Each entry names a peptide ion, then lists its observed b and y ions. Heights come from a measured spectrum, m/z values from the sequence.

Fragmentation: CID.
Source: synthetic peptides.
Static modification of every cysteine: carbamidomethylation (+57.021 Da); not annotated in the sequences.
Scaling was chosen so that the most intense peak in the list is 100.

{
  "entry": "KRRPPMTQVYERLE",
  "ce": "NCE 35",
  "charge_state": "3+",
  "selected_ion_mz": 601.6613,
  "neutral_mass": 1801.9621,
  "productMz": [221.16,261.14,269.68,285.20,355.18,383.73,404.71,417.25,434.25,441.30,468.74,498.28,519.27,538.36,546.29,547.82,584.79,629.35,633.31,635.41,681.84,693.87,709.35,759.89,766.45,771.92,808.42,828.46,837.94,936.48,1037.53,1265.62,1362.67],
  "intensity": [2,10,4,6,4,8,2,44,14,18,8,20,28,4,22,44,36,58,6,2,70,100,86,50,2,2,66,6,38,18,22,2,6],
  "ann": ["b3²⁺","y2","b4²⁺","b2","y5²⁺","b6²⁺","y6²⁺","y3","b7²⁺","b3","y7²⁺","b8²⁺","y8²⁺","b4","y4","b9²⁺","y9²⁺","b10²⁺","y10²⁺","b5","y11²⁺","b11²⁺","y5","y12²⁺","b6","b12²⁺","y6","b13²⁺","y13²⁺","y7","y8","y10","y11"]
}

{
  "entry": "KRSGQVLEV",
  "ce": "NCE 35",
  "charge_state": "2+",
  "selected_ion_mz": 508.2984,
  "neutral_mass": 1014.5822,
  "productMz": [215.13,247.13,285.20,328.70,360.21,372.24,385.24,429.26,449.76,459.28,557.32,656.38,769.47,887.49,898.51],
  "intensity": [4,5,4,3,5,5,23,2,100,27,7,23,42,3,2],
  "ann": ["b4²⁺","y2","b2","b6²⁺","y3","b3","b7²⁺","b4","b8²⁺","y4","b5","b6","b7","y8","b8"]
}

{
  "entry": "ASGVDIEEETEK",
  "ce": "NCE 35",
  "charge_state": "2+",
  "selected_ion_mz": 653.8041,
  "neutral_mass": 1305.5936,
  "productMz": [216.10,276.16,315.17,377.20,430.19,496.72,506.25,543.28,546.26,574.77,618.29,635.29,672.32,764.33,801.36,877.41,930.41,992.44,1031.45,1091.51,1148.53,1160.50],
  "intensity": [2,6,16,16,13,1,12,20,5,20,17,43,8,65,6,32,7,100,6,5,15,5],
  "ann": ["b3","y2","b4","y3","b5","y8²⁺","y4","b6","y9²⁺","y10²⁺","y11²⁺","y5","b7","y6","b8","y7","b9","y8","b10","y9","y10","b11"]
}

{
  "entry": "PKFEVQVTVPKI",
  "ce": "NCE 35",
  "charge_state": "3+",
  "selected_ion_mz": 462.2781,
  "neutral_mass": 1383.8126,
  "productMz": [226.15,228.66,260.20,279.19,301.17,328.72,357.25,365.20,373.22,392.75,414.73,442.28,456.32,502.27,506.81,514.79,557.37,563.32,580.34,601.33,627.37,644.39,656.43,729.39,784.49,828.46,929.51,1028.58],
  "intensity": [24,5,6,7,10,16,78,43,5,19,75,11,57,5,4,13,100,4,6,24,23,6,55,23,4,10,2,3],
  "ann": ["b2","y4²⁺","y2","y5²⁺","b5²⁺","y6²⁺","y3","b6²⁺","b3","y7²⁺","b7²⁺","y8²⁺","y4","b4","y9²⁺","b9²⁺","y5","b10²⁺","y10²⁺","b5","b11²⁺","y11²⁺","y6","b6","y7","b7","b8","b9"]
}

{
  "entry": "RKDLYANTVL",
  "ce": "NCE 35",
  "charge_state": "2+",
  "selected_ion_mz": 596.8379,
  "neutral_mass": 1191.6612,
  "productMz": [231.17,400.23,431.23,481.76,513.31,517.30,531.29,676.38,747.41,793.45,861.46,962.51],
  "intensity": [1,6,5,12,25,46,100,9,11,2,10,8],
  "ann": ["y2","b3","b7²⁺","b8²⁺","b4","y5","b9²⁺","b5","b6","y7","b7","b8"]
}